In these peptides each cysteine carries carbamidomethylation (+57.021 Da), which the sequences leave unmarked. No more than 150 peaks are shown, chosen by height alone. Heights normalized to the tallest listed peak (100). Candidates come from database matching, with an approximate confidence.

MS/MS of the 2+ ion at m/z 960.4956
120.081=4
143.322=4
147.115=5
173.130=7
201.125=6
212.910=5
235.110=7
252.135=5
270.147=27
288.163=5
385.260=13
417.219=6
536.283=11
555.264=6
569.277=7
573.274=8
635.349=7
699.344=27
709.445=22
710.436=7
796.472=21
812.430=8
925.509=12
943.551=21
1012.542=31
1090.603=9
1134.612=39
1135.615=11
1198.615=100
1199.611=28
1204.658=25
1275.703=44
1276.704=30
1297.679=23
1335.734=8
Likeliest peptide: LSSFSTVGESLLYM[Oxidation]LEK (secure, 99%)
Modifications: oxidation on M14 | Molecular formula: C86H138N18O29S | Monoisotopic mass: 1918.9598 Da | Precursor error: +8.8 ppm | Explained intensity: 61% | Precursor neutral mass: 1918.977 Da
Identified fragments: 120.081 imm F | 147.115 y1 | 173.130 a2 | 201.125 b2 | 235.110 internal SF | 270.147 b3-18 | 288.163 b3 | 417.219 b4-18 | 536.283 y4 | 635.349 y5-64 | 699.344 y5 | 812.430 y6 | 925.509 y7 | 1012.542 y8 | 1134.612 y10-64 | 1135.615 y10-64+i | 1198.615 y10 | 1199.611 y10+i | 1297.679 y11

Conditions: The sample originates from Homo sapiens. Peptides were produced with trypsin as the protease. How were the ions fragmented? By HCD.